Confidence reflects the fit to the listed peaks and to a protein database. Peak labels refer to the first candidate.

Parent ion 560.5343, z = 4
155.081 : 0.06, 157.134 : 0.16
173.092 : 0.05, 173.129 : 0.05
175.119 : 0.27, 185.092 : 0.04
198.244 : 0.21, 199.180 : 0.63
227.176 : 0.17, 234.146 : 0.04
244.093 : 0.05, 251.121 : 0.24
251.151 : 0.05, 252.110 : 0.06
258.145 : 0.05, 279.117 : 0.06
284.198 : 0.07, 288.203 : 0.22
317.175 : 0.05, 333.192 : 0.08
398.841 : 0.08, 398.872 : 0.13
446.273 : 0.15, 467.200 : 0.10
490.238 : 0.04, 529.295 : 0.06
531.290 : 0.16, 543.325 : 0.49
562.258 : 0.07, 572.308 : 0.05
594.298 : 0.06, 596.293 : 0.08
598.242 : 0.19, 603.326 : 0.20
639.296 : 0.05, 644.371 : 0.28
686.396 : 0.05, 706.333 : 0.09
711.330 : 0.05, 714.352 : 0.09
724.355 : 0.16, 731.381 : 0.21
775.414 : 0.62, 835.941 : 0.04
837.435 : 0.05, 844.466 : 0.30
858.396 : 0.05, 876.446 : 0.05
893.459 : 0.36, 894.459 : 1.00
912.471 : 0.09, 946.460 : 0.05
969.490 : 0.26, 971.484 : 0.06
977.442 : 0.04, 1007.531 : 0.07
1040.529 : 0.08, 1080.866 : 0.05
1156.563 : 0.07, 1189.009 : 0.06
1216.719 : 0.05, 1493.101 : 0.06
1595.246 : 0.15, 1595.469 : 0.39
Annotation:
- 175.119: y1
- 288.203: y2
- 531.290: y4
- 644.371: y5
- 775.414: y6
- 912.471: y7
- 969.490: y8
- 1040.529: y9
- 529.295: b5
- 894.459: y7-H2O
- 157.134: a2
- 244.093: int(DAG)
Putative peptide: ALKESVQAEQDAGHMINELR (probable)
Modified residues: none | Molecular formula: C93H155N29O33S | Calculated mass: 2238.1063 Da | Precursor mass error: +0.8 ppm | Matched intensity: 35% | Bond coverage: 9 of 19 | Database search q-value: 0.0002 | Taxon: Schistosoma mansoni | Neutral mass: 2238.108 Da | Residues whose order the peaks leave open: A1-S5, V6-D11, N17-E18

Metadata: Biological source: Schistosoma mansoni. Sample details: material: esophageal fragment; time: adult, 45 days after mouse infection. Cleavage enzyme: trypsin.